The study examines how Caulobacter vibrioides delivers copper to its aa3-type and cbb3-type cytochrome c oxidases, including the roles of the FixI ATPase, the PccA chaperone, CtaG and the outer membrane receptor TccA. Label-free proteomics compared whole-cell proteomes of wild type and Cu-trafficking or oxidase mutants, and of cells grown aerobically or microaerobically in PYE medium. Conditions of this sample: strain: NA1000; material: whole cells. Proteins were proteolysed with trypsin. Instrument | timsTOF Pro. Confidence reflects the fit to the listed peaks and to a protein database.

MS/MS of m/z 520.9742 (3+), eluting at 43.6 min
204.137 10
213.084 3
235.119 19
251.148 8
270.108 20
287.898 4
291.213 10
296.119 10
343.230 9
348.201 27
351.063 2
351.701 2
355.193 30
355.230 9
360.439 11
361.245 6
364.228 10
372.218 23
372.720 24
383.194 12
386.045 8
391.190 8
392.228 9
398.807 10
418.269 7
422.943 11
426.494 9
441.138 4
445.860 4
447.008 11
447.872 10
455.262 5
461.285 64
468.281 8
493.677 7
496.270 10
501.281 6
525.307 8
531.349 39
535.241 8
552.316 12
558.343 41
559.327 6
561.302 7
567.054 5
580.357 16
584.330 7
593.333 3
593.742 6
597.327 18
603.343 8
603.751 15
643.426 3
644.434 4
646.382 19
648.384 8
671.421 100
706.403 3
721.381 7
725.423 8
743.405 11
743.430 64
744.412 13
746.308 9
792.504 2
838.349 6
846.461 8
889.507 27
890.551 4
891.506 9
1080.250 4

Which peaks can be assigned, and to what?
671.421	b6
743.430	y7
461.285	b4
558.343	b5
531.349	y5
348.201	b3
372.218	y7^2
270.108	internal PDG
235.119	b2
646.382	y6
597.327	internal PDGLIT
383.194	internal PDGL
343.230	y3-H2O
251.148	internal HI
725.423	y7-H2O
648.384	b12-H2O^2
361.245	y3
455.262	internal PIFP
643.426	a6

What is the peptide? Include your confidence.
PHILPIFPDGLITK
Match probability: 0.99

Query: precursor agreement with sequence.
-4.3 ppm, based on a calculated m/z of 520.9765.